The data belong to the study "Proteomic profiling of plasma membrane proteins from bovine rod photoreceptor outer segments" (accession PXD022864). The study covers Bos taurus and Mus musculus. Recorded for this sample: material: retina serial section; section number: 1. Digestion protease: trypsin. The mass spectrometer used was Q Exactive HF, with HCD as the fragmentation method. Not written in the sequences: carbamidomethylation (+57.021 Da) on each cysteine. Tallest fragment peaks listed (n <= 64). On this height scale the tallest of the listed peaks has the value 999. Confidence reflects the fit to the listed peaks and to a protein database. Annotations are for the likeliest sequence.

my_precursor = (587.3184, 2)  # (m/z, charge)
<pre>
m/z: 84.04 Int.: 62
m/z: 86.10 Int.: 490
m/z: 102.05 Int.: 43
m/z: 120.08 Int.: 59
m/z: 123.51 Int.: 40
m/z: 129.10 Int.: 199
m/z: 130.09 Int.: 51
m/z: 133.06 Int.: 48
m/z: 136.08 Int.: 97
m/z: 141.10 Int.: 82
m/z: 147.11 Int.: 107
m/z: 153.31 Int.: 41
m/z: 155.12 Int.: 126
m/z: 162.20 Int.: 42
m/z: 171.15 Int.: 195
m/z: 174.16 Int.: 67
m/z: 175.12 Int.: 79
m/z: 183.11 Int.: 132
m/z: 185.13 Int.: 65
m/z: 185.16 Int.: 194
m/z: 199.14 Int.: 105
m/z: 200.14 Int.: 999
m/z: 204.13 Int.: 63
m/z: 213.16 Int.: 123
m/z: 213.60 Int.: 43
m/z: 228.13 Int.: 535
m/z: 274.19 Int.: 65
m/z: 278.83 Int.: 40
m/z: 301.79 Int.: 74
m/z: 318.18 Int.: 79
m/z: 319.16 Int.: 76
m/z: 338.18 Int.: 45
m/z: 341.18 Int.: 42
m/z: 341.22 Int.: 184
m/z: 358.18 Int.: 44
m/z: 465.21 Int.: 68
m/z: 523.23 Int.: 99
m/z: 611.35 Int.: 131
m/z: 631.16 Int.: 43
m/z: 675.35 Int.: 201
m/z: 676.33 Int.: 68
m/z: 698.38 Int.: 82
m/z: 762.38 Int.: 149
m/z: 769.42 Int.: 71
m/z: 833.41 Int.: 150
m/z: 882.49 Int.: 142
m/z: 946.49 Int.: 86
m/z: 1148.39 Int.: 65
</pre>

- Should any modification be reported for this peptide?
  Yes. Modification entry: oxidation on M8.

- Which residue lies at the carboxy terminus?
  Residue: lysine (K).

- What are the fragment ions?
  200.14	a2
228.13	b2
86.10	L/I immonium
675.35	y6
129.10	y1-H2O
341.22	b3
833.41	y8
762.38	y7
611.35	y6-CH4SO
147.11	y1
318.18	y3
769.42	y8-CH4SO
465.21	y4
185.13	internal LA
204.13	y2
130.09	y1-NH3
338.18	y6++
358.18	internal PIM(ox)

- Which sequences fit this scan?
  NILASPIM(ox)NGK, 99%